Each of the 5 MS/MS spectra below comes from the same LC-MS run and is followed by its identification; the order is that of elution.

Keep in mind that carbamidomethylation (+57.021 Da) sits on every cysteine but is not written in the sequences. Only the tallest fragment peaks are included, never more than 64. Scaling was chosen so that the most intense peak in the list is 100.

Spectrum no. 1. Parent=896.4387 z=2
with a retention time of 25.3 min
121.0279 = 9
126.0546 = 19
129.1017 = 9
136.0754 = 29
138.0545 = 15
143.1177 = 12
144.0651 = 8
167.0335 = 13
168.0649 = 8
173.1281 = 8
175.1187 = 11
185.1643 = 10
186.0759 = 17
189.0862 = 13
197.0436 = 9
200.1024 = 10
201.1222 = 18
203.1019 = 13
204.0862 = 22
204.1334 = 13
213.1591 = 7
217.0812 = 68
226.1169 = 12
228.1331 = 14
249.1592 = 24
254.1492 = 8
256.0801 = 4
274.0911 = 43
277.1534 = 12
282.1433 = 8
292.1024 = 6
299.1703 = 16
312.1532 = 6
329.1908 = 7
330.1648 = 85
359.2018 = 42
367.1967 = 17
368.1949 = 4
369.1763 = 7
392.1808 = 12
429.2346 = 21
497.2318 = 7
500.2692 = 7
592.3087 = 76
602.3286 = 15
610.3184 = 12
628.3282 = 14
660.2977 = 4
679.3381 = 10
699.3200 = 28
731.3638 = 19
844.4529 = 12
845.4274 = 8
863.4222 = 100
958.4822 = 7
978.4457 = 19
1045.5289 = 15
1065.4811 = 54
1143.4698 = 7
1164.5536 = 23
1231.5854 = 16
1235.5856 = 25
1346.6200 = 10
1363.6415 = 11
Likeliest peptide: SELVQAVSDPSSPQYGK
Posterior probability: 99%
Other candidates: none
Modifications: none | Protein match: Tripeptidyl-peptidase 1 (TPP1, O14773)
Fragment ions:
121.0279 = 9 unassigned
126.0546 = 19 unassigned
129.1017 = 9 y1-H2O
136.0754 = 29 immonium Y
138.0545 = 15 unassigned
143.1177 = 12 unassigned
144.0651 = 8 unassigned
167.0335 = 13 unassigned
168.0649 = 8 unassigned
173.1281 = 8 unassigned
175.1187 = 11 unassigned
185.1643 = 10 int LV-CO
186.0759 = 17 unassigned
189.0862 = 13 a2
197.0436 = 9 unassigned
200.1024 = 10 int QA
201.1222 = 18 unassigned
203.1019 = 13 unassigned
204.0862 = 22 unassigned
204.1334 = 13 y2
213.1591 = 7 int LV
217.0812 = 68 b2
226.1169 = 12 int PQ
228.1331 = 14 int VQ
249.1592 = 24 unassigned
254.1492 = 8 unassigned
256.0801 = 4 unassigned
274.0911 = 43 unassigned
277.1534 = 12 unassigned
282.1433 = 8 unassigned
292.1024 = 6 unassigned
299.1703 = 16 int VQA
312.1532 = 6 b3-H2O
329.1908 = 7 unassigned
330.1648 = 85 b3
359.2018 = 42 unassigned
367.1967 = 17 y3
368.1949 = 4 unassigned
369.1763 = 7 int PSSP
392.1808 = 12 unassigned
429.2346 = 21 b4
497.2318 = 7 int PSSPQ
500.2692 = 7 unassigned
592.3087 = 76 y5
602.3286 = 15 unassigned
610.3184 = 12 b6-H2O
628.3282 = 14 b6
660.2977 = 4 int PSSPQY
679.3381 = 10 y6
699.3200 = 28 unassigned
731.3638 = 19 unassigned
844.4529 = 12 unassigned
845.4274 = 8 unassigned
863.4222 = 100 y8
958.4822 = 7 unassigned
978.4457 = 19 y9
1045.5289 = 15 unassigned
1065.4811 = 54 y10
1143.4698 = 7 unassigned
1164.5536 = 23 y11
1231.5854 = 16 unassigned
1235.5856 = 25 y12
1346.6200 = 10 y13-NH3
1363.6415 = 11 y13

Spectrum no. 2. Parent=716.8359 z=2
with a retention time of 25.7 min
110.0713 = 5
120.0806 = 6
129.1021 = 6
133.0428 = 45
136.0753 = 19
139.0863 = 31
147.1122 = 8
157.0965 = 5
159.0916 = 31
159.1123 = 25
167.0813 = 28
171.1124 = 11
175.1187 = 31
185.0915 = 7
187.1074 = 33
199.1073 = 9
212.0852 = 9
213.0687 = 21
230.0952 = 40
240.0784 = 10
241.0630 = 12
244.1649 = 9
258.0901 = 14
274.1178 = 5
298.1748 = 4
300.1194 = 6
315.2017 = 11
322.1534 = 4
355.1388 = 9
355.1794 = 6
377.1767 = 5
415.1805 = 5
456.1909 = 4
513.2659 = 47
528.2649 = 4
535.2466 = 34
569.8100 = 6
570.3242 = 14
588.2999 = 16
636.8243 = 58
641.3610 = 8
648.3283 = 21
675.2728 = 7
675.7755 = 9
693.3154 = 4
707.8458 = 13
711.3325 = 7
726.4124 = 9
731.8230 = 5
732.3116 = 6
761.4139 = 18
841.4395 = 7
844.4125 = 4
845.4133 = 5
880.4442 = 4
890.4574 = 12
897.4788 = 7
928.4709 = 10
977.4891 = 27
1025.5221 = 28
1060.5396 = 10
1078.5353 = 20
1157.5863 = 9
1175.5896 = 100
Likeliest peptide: CPPTSELLGTSDR
Posterior probability: 90%
Other candidates: none
Modifications: only the fixed ones | Protein match: Glutathione peroxidase 3 (GPX3, P22352)
Fragment ions:
110.0713 = 5 unassigned
120.0806 = 6 unassigned
129.1021 = 6 unassigned
133.0428 = 45 a1
136.0753 = 19 unassigned
139.0863 = 31 unassigned
147.1122 = 8 unassigned
157.0965 = 5 unassigned
159.0916 = 31 unassigned
159.1123 = 25 unassigned
167.0813 = 28 unassigned
171.1124 = 11 int LG
175.1187 = 31 y1
185.0915 = 7 unassigned
187.1074 = 33 unassigned
199.1073 = 9 int PT
212.0852 = 9 unassigned
213.0687 = 21 unassigned
230.0952 = 40 a2
240.0784 = 10 b2-H2O
241.0630 = 12 unassigned
244.1649 = 9 unassigned
258.0901 = 14 b2
274.1178 = 5 unassigned
298.1748 = 4 unassigned
300.1194 = 6 unassigned
315.2017 = 11 unassigned
322.1534 = 4 unassigned
355.1388 = 9 b3
355.1794 = 6 unassigned
377.1767 = 5 y3
415.1805 = 5 int PTSE
456.1909 = 4 b4
513.2659 = 47 unassigned
528.2649 = 4 int PTSEL
535.2466 = 34 y5
569.8100 = 6 unassigned
570.3242 = 14 unassigned
588.2999 = 16 y11^2+
636.8243 = 58 y12^2+
641.3610 = 8 unassigned
648.3283 = 21 y6
675.2728 = 7 unassigned
675.7755 = 9 unassigned
693.3154 = 4 unassigned
707.8458 = 13 unassigned
711.3325 = 7 unassigned
726.4124 = 9 unassigned
731.8230 = 5 unassigned
732.3116 = 6 unassigned
761.4139 = 18 y7
841.4395 = 7 unassigned
844.4125 = 4 unassigned
845.4133 = 5 unassigned
880.4442 = 4 unassigned
890.4574 = 12 y8
897.4788 = 7 unassigned
928.4709 = 10 unassigned
977.4891 = 27 y9
1025.5221 = 28 unassigned
1060.5396 = 10 unassigned
1078.5353 = 20 y10
1157.5863 = 9 y11-H2O
1175.5896 = 100 y11

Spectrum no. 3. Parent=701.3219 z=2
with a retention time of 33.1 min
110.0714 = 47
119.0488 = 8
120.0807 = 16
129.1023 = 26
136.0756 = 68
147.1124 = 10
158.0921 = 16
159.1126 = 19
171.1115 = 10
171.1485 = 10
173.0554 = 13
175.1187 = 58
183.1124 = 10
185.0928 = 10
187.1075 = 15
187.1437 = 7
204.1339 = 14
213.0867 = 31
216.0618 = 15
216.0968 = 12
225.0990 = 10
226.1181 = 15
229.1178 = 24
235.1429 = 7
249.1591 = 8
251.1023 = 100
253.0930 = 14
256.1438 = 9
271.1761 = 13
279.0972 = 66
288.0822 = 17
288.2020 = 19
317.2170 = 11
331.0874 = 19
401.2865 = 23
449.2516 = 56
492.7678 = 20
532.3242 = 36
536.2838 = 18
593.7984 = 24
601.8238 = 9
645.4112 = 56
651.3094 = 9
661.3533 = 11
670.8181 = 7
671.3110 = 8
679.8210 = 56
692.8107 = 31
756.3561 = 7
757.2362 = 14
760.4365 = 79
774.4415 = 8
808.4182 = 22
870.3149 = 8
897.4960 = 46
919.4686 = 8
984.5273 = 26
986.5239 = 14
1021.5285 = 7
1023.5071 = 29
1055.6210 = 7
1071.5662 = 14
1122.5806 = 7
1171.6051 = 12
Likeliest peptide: (+43.01)-GDDSSHDLMLLR
Posterior probability: 90%
Other candidates: none
Modifications: carbamylation on the N-terminus | Protein match: Prostate-specific antigen (KLK3, P07288)
Fragment ions:
110.0714 = 47 immonium H
119.0488 = 8 unassigned
120.0807 = 16 unassigned
129.1023 = 26 unassigned
136.0756 = 68 unassigned
147.1124 = 10 unassigned
158.0921 = 16 y1-NH3
159.1126 = 19 unassigned
171.1115 = 10 unassigned
171.1485 = 10 unassigned
173.0554 = 13 unassigned
175.1187 = 58 y1
183.1124 = 10 unassigned
185.0928 = 10 unassigned
187.1075 = 15 unassigned
187.1437 = 7 unassigned
204.1339 = 14 unassigned
213.0867 = 31 unassigned
216.0618 = 15 b2
216.0968 = 12 unassigned
225.0990 = 10 int SH
226.1181 = 15 unassigned
229.1178 = 24 int DL
235.1429 = 7 unassigned
249.1591 = 8 unassigned
251.1023 = 100 unassigned
253.0930 = 14 int HD
256.1438 = 9 unassigned
271.1761 = 13 y2-NH3
279.0972 = 66 unassigned
288.0822 = 17 unassigned
288.2020 = 19 y2
317.2170 = 11 unassigned
331.0874 = 19 b3
401.2865 = 23 y3
449.2516 = 56 y7^2+
492.7678 = 20 y8^2+
532.3242 = 36 y4
536.2838 = 18 y9^2+
593.7984 = 24 y10^2+
601.8238 = 9 unassigned
645.4112 = 56 y5
651.3094 = 9 y11^2+
661.3533 = 11 unassigned
670.8181 = 7 unassigned
671.3110 = 8 unassigned
679.8210 = 56 unassigned
692.8107 = 31 prec-NH3^2+
756.3561 = 7 unassigned
757.2362 = 14 b7
760.4365 = 79 y6
774.4415 = 8 unassigned
808.4182 = 22 unassigned
870.3149 = 8 b8
897.4960 = 46 y7
919.4686 = 8 unassigned
984.5273 = 26 y8
986.5239 = 14 unassigned
1021.5285 = 7 unassigned
1023.5071 = 29 unassigned
1055.6210 = 7 unassigned
1071.5662 = 14 y9
1122.5806 = 7 unassigned
1171.6051 = 12 unassigned

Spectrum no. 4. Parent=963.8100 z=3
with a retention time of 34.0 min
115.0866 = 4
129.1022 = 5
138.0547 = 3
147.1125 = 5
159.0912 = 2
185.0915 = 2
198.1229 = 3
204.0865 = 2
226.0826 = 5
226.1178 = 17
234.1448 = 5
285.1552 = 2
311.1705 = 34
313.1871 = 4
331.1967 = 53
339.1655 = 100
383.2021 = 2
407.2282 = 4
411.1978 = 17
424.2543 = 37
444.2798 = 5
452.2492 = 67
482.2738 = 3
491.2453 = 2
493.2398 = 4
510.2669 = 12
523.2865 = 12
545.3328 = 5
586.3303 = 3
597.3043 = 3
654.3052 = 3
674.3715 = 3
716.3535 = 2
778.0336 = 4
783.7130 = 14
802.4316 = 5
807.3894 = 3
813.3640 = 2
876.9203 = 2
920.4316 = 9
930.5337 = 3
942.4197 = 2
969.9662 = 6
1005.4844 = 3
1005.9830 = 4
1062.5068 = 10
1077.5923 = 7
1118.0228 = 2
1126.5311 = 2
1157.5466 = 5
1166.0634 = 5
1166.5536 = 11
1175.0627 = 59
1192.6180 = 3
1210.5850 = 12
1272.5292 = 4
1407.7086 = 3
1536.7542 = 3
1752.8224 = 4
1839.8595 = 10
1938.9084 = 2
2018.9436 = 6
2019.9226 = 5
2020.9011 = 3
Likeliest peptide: Q(+0.98)NLLAPQNAVSSEETNDFKQETLPSK
Posterior probability: 90%
Other candidates: QN(+0.98)LLAPQNAVSSEETNDFKQETLPSK, probability 5%
Modifications: deamidation on Q1 | Protein match: Osteopontin (SPP1, P10451)
Fragment ions for the first candidate:
115.0866 = 4 unassigned
129.1022 = 5 y1-H2O
138.0547 = 3 unassigned
147.1125 = 5 y1
159.0912 = 2 unassigned
185.0915 = 2 int PS
198.1229 = 3 int PQ-CO
204.0865 = 2 unassigned
226.0826 = 5 b2-H2O
226.1178 = 17 int PQ
234.1448 = 5 y2
285.1552 = 2 int NAV
311.1705 = 34 unassigned
313.1871 = 4 y3-H2O
331.1967 = 53 y3
339.1655 = 100 b3-H2O
383.2021 = 2 unassigned
407.2282 = 4 unassigned
411.1978 = 17 int APQN
424.2543 = 37 unassigned
444.2798 = 5 y4
452.2492 = 67 b4-H2O
482.2738 = 3 unassigned
491.2453 = 2 unassigned
493.2398 = 4 unassigned
510.2669 = 12 int PQNAV
523.2865 = 12 b5-H2O
545.3328 = 5 y5
586.3303 = 3 unassigned
597.3043 = 3 unassigned
654.3052 = 3 unassigned
674.3715 = 3 y6
716.3535 = 2 unassigned
778.0336 = 4 unassigned
783.7130 = 14 unassigned
802.4316 = 5 y7
807.3894 = 3 unassigned
813.3640 = 2 unassigned
876.9203 = 2 y15^2+
920.4316 = 9 y16^2+
930.5337 = 3 unassigned
942.4197 = 2 unassigned
969.9662 = 6 y17^2+
1005.4844 = 3 y18^2+
1005.9830 = 4 y18^2+ M+1
1062.5068 = 10 y19^2+
1077.5923 = 7 y9
1118.0228 = 2 y20-NH3^2+
1126.5311 = 2 y20^2+
1157.5466 = 5 unassigned
1166.0634 = 5 y21-H2O^2+
1166.5536 = 11 y21-NH3^2+
1175.0627 = 59 y21^2+
1192.6180 = 3 y10
1210.5850 = 12 y22^2+
1272.5292 = 4 unassigned
1407.7086 = 3 y12
1536.7542 = 3 y13
1752.8224 = 4 y15
1839.8595 = 10 y16
1938.9084 = 2 unassigned
2018.9436 = 6 unassigned
2019.9226 = 5 unassigned
2020.9011 = 3 unassigned

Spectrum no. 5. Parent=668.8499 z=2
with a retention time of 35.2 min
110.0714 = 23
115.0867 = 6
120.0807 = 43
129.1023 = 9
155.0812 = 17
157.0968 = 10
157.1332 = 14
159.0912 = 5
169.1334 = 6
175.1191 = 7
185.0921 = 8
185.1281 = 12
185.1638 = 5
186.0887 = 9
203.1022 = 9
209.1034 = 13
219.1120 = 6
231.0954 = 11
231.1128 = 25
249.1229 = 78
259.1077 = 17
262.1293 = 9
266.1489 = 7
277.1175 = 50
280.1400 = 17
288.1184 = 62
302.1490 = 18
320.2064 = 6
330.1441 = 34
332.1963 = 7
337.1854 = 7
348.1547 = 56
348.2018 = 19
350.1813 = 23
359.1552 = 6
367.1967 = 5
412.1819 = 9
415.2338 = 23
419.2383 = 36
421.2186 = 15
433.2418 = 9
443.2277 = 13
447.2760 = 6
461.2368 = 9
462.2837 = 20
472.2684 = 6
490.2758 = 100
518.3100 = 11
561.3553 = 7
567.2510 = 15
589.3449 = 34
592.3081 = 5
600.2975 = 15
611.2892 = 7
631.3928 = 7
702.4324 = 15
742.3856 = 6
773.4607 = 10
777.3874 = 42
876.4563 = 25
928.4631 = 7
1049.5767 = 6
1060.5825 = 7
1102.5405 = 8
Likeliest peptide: EFAIVPLHAAPGD
Posterior probability: 99%
Other candidates: none
Modifications: none | Protein match: Deoxyribonuclease-1 (DNASE1, P24855)
Fragment ions:
110.0714 = 23 immonium H
115.0867 = 6 unassigned
120.0807 = 43 immonium F
129.1023 = 9 unassigned
155.0812 = 17 int PG
157.0968 = 10 unassigned
157.1332 = 14 int AI-CO
159.0912 = 5 unassigned
169.1334 = 6 unassigned
175.1191 = 7 unassigned
185.0921 = 8 unassigned
185.1281 = 12 int AI
185.1638 = 5 unassigned
186.0887 = 9 unassigned
203.1022 = 9 unassigned
209.1034 = 13 int HA
219.1120 = 6 int FA
231.0954 = 11 unassigned
231.1128 = 25 unassigned
249.1229 = 78 a2
259.1077 = 17 b2-H2O
262.1293 = 9 unassigned
266.1489 = 7 unassigned
277.1175 = 50 b2
280.1400 = 17 int HAA
288.1184 = 62 y3
302.1490 = 18 unassigned
320.2064 = 6 unassigned
330.1441 = 34 b3-H2O
332.1963 = 7 int FAI
337.1854 = 7 unassigned
348.1547 = 56 b3
348.2018 = 19 int PLH
350.1813 = 23 unassigned
359.1552 = 6 y4
367.1967 = 5 unassigned
412.1819 = 9 y5-H2O
415.2338 = 23 unassigned
419.2383 = 36 int PLHA
421.2186 = 15 unassigned
433.2418 = 9 a4
443.2277 = 13 b4-H2O
447.2760 = 6 unassigned
461.2368 = 9 b4
462.2837 = 20 unassigned
472.2684 = 6 unassigned
490.2758 = 100 int PLHAA
518.3100 = 11 unassigned
561.3553 = 7 unassigned
567.2510 = 15 y6
589.3449 = 34 unassigned
592.3081 = 5 unassigned
600.2975 = 15 unassigned
611.2892 = 7 unassigned
631.3928 = 7 unassigned
702.4324 = 15 unassigned
742.3856 = 6 unassigned
773.4607 = 10 unassigned
777.3874 = 42 y8
876.4563 = 25 y9
928.4631 = 7 unassigned
1049.5767 = 6 b10
1060.5825 = 7 y11
1102.5405 = 8 unassigned

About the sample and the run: Sample origin: Homo sapiens. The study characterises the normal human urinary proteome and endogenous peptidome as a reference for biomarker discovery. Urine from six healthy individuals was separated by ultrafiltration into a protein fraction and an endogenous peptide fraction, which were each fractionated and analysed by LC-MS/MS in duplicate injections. Sample details: material: urine; clinical group: healthy; extract: protein fraction (ultrafiltration retentate, digested); fraction: fraction 3-5; method: LC-MS/MS, Q Exactive. Fragmentation technique: HCD.